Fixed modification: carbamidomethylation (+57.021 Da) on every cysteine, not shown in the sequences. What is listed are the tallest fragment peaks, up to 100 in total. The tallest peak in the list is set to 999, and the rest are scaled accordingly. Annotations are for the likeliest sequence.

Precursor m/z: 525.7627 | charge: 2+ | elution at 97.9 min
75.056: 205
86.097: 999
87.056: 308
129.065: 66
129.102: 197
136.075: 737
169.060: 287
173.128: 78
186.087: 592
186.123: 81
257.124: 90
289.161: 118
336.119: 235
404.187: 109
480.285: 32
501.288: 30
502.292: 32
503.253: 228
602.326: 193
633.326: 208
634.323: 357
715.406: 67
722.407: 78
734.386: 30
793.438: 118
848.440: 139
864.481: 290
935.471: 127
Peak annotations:
- 86.097: L/I immonium
- 136.075: Y immonium
- 289.161: y3
- 336.119: b3
- 404.187: y4
- 503.253: y5
- 602.326: y6
- 715.406: y7
Possible peptides: {"DGYLVVN[Deamidated]GGR": "99%"}
Modified residues: deamidation on N7
Theoretical neutral mass: 1049.5142 Da
Matched intensity: 45%
Protein match: Thioredoxin reductase (trxB, Q88PR2)
Measured neutral mass: 1049.511 Da
Order not fixed by the main ion series: D1-Y3, G8-R10

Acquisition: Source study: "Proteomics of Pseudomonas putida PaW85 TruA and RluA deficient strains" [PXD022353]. The specimen is from Pseudomonas putida KT2440. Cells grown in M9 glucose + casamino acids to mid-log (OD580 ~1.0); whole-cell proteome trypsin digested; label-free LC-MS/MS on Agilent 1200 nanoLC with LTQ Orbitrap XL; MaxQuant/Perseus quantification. Sample details: strain: PaW85 (KT2440 isogenic); material: whole cells; genotype: wild type; medium: M9 glucose + casamino acids; time: mid-log phase. Protease for the digest: trypsin. Instrument of acquisition: LTQ Orbitrap XL.